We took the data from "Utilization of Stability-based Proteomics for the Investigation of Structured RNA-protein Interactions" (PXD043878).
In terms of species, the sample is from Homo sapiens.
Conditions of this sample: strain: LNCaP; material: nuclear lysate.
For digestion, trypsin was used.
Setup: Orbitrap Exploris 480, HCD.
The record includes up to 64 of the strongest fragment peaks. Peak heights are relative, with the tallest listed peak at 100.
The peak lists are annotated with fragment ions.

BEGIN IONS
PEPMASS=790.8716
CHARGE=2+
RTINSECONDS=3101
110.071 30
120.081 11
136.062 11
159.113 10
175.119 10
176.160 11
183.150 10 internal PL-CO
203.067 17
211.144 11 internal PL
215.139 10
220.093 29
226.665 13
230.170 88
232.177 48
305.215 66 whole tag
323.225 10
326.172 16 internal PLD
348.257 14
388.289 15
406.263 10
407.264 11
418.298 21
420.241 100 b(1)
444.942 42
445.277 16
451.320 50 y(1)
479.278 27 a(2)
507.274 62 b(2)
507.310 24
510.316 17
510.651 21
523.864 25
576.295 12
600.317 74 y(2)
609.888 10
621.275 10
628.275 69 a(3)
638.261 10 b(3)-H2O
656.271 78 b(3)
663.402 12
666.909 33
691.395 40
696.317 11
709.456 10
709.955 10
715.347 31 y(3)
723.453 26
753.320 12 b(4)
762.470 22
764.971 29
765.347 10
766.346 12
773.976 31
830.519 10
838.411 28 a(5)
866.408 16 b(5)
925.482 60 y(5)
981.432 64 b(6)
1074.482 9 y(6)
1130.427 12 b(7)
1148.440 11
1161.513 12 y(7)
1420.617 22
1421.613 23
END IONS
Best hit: (+304.21)-DSC(+45.99)PLDC(+45.99)K(+304.21) (99%)
Modifications: a TMTpro tag on the N-terminus, methylthio (MMTS) blocking on C3, methylthio (MMTS) blocking on C7 and a TMTpro tag on K8 | Molecular formula: C52[13C]14H111N11[15N]4O20S4 | Bond coverage: 7 of 7 | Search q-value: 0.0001 | Protein match: Serine/arginine-rich splicing factor 3 (SRSF3, P84103) | Position in protein: 4-11 | Species: Homo sapiens | Observed mass: 1579.729 Da | Residues the ladder does not order: none